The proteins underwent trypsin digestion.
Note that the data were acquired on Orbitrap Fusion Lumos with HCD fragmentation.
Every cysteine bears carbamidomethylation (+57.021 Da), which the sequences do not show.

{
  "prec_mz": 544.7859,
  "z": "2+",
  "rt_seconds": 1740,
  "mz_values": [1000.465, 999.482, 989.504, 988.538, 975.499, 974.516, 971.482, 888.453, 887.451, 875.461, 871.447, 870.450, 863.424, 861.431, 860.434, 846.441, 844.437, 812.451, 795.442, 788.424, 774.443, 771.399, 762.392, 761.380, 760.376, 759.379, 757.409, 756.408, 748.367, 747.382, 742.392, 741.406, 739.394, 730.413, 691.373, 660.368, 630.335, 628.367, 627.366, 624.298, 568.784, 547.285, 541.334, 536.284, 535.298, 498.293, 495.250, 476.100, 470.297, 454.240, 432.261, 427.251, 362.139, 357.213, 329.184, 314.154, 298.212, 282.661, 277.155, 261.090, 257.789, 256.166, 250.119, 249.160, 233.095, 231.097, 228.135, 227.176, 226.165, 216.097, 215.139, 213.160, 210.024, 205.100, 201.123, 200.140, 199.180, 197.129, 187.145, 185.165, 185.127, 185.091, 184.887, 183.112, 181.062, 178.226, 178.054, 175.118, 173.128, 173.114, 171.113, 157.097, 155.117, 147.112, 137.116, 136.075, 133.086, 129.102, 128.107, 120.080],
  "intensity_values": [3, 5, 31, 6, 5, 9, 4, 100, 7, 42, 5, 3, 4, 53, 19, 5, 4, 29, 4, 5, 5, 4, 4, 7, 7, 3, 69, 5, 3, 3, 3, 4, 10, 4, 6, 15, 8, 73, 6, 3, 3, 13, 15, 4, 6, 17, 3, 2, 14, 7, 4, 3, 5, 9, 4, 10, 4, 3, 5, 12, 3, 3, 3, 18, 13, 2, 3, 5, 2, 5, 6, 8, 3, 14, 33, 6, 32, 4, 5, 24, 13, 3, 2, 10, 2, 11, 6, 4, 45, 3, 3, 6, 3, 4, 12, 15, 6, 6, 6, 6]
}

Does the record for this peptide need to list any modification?
Yes. Mods: a heavy SILAC label on R10.

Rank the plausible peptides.
VTMESALTAR[Label:13C(6)15N(4)] - confident

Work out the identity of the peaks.
173.128 [a2]; 183.112 [b2-H2O]; 185.127 [y1]; 187.145 [internal-LT-CO]; 197.129 [internal-LT-H2O]; 201.123 [b2]; 205.100 [internal-TM-CO]; 215.139 [internal-LT]; 233.095 [internal-TM]; 256.166 [y2]; 261.090 [internal-ME]; 314.154 [b3-H2O]; 357.213 [y3]; 362.139 [internal-TME]; 470.297 [y4]; 495.250 [y9²⁺]; 541.334 [y5]; 628.367 [y6]; 739.394 [y7-H2O]; 757.409 [y7]; 870.450 [y8-H2O]; 888.453 [y8]; 971.482 [y9-H2O]; 989.504 [y9]